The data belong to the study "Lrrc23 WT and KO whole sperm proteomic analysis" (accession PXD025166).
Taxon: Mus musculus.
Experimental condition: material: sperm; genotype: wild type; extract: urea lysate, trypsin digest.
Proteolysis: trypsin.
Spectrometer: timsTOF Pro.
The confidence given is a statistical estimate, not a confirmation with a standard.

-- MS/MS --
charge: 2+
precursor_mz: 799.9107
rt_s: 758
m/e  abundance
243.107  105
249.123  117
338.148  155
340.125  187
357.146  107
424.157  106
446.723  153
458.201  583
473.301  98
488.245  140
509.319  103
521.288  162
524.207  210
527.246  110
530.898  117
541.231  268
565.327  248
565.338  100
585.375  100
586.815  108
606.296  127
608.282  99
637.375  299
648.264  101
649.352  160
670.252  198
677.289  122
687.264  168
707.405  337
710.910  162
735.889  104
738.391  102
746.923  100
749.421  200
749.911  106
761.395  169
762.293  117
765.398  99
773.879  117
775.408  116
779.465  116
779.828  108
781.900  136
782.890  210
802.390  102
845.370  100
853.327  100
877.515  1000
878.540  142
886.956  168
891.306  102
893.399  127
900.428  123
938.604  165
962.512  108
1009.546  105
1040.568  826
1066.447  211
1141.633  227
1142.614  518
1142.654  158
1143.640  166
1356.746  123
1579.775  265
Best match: (+57.02)-ANNTTYGLAAGLFTK (85%)
Modifications: carbamidomethylation on the N-terminus
Calculated mass: 1597.8100 Da
Intensity explained: 34%
Cleavages seen: 8 of 14
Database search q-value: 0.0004
Taxon: Mus musculus
Order not shown by the fragments: G7-L8, G11-K15
Peaks accounted for:
243.107 → b2
340.125 → b3-NH3
357.146 → b3
458.201 → b4
541.231 → b5-H2O
565.338 → y5
707.405 → y7
735.889 → y14++
762.293 → b7-NH3
877.515 → y9
1040.568 → y10
1141.633 → y11